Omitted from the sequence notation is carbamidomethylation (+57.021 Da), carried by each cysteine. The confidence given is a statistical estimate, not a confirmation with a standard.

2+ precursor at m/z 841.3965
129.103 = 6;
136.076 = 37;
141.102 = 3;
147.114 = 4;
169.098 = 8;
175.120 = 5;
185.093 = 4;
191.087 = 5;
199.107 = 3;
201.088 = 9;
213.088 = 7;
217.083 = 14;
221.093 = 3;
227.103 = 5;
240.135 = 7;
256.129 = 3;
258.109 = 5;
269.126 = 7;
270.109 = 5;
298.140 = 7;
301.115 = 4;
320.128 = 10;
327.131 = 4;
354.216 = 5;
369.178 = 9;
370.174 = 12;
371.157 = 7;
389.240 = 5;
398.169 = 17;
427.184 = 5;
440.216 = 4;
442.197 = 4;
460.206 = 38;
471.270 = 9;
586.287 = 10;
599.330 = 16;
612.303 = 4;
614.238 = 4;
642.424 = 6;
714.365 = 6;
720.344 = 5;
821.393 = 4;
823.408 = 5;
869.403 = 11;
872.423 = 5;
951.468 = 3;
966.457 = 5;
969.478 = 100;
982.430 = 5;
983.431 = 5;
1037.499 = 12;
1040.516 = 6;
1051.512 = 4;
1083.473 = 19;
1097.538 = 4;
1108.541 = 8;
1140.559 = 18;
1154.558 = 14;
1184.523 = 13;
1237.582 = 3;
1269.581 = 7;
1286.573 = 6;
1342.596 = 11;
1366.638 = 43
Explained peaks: y1 = 175.120; y5 = 471.270; y7 = 599.330; y10 = 872.423; y11 = 969.478; y12 = 1040.516; y13 = 1097.538; y14 = 1154.558; y15 = 1269.581; y16 = 1366.638; b2 = 217.083; b12 = 1083.473; y11-H2O = 951.468; b3-H2O = 298.140; internal-APA = 240.135; internal-PGT = 256.129; internal-PDG = 270.109; internal-DGGA = 301.115; internal-PDGG = 327.131; internal-VPDG = 369.178; internal-PGTD = 371.157; internal-PDGGA = 398.169; internal-DVPD = 427.184
Assignment: TDVPDGGAPGTDGAPAGAR
How sure: near certain, 99%
Elemental formula: C68H108N22O28
Share of listed intensity explained: 48%
Backbone bonds with an ion: 11 of 18
Taxon: Streptomyces rimosus
Neutral mass: 1680.778 Da

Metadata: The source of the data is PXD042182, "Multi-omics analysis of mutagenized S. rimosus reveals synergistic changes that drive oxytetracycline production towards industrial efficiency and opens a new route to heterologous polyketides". The specimen is from Streptomyces rimosus subsp. rimosus. Sample details: material: cells. Protease: trypsin. Acquired on Q Exactive HF. The peak lists were processed by MaxQuant, which moves fragments of known charge to their 1+ m/z.